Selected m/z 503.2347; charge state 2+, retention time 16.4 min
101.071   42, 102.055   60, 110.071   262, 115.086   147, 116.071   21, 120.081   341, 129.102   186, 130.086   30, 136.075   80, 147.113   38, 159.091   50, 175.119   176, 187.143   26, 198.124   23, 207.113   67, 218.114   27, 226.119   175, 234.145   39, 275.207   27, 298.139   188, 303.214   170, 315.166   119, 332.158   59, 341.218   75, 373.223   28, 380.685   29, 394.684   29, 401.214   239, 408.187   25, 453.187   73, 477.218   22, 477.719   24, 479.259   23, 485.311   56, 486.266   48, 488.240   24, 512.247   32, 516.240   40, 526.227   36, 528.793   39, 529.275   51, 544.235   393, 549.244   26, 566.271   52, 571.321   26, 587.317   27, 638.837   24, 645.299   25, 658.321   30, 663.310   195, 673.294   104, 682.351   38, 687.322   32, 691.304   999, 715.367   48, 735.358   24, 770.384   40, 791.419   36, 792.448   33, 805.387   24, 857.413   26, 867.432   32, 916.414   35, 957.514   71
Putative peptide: EREEFPQA (near certain)
Modified residues: none; Elemental formula: C43H64N12O16; Precursor error: -1.5 ppm; Share of listed intensity explained: 50%; Source protein: UDP-N-acetylmuramoyl-L-alanyl-D-glutamate--2,6-diaminopimelate ligase (murE, B2UPL3)
Ions assigned:
101.071   42 = immonium Q, 102.055   60 = a1, 110.071   262 = unassigned, 115.086   147 = unassigned, 116.071   21 = unassigned, 120.081   341 = immonium F, 129.102   186 = unassigned, 130.086   30 = unassigned, 136.075   80 = unassigned, 147.113   38 = unassigned, 159.091   50 = unassigned, 175.119   176 = unassigned, 187.143   26 = unassigned, 198.124   23 = int(PQ-CO), 207.113   67 = unassigned, 218.114   27 = y2, 226.119   175 = int(PQ), 234.145   39 = unassigned, 275.207   27 = unassigned, 298.139   188 = y3-NH3, 303.214   170 = unassigned, 315.166   119 = y3, 332.158   59 = unassigned, 341.218   75 = unassigned, 373.223   28 = unassigned, 380.685   29 = unassigned, 394.684   29 = b6^2+, 401.214   239 = unassigned, 408.187   25 = unassigned, 453.187   73 = unassigned, 477.218   22 = unassigned, 477.719   24 = unassigned, 479.259   23 = unassigned, 485.311   56 = unassigned, 486.266   48 = unassigned, 488.240   24 = unassigned, 512.247   32 = unassigned, 516.240   40 = a4, 526.227   36 = b4-H2O, 528.793   39 = unassigned, 529.275   51 = unassigned, 544.235   393 = b4, 549.244   26 = unassigned, 566.271   52 = unassigned, 571.321   26 = unassigned, 587.317   27 = unassigned, 638.837   24 = unassigned, 645.299   25 = unassigned, 658.321   30 = unassigned, 663.310   195 = a5, 673.294   104 = b5-H2O, 682.351   38 = unassigned, 687.322   32 = unassigned, 691.304   999 = b5, 715.367   48 = unassigned, 735.358   24 = unassigned, 770.384   40 = unassigned, 791.419   36 = unassigned, 792.448   33 = unassigned, 805.387   24 = unassigned, 857.413   26 = unassigned, 867.432   32 = unassigned, 916.414   35 = b7, 957.514   71 = unassigned

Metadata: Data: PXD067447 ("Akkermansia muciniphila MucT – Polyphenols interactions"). The sample was obtained from Akkermansia muciniphila ATCC BAA-835. Sample conditions: strain: MucT (ATCC BAA-835); material: cells; medium: basal medium; treatment: vehicle control; time: 21 h. Proteolysis was carried out with trypsin. Fragment spectra were generated by HCD and measured on Orbitrap Exploris 480.